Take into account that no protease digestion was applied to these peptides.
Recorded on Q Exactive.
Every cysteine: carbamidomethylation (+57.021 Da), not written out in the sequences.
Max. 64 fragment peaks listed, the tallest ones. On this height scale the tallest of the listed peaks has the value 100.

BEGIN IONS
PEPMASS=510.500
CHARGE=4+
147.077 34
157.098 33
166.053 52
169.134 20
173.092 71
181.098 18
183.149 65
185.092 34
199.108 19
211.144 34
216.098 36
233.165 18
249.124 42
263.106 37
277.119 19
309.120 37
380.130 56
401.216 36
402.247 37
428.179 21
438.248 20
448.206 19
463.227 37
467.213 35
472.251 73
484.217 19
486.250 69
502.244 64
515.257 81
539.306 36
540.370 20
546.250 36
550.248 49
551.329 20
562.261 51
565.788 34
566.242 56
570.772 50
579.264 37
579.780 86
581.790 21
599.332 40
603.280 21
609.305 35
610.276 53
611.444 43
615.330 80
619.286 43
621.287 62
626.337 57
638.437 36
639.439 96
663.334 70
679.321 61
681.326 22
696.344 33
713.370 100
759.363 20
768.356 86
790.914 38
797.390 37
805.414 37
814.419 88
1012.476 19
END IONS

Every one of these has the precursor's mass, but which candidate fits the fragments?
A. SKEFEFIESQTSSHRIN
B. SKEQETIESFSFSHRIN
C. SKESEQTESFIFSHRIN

The answer is A.

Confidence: firm, 99%
Peak labels: 173.092 b3 2+ | 199.108 b2-NH3 | 402.247 y3 | 463.227 y8-NH3 2+ | 515.257 y9 2+ | 539.306 y4 | 570.772 y10-H2O 2+ | 579.780 y10 2+ | 603.280 b5-H2O | 609.305 y5-NH3 | 621.287 b5 | 626.337 y5 | 696.344 y6-NH3 | 713.370 y6 | 768.356 b6 | 797.390 y7-NH3 | 814.419 y7 | 1012.476 y9-NH3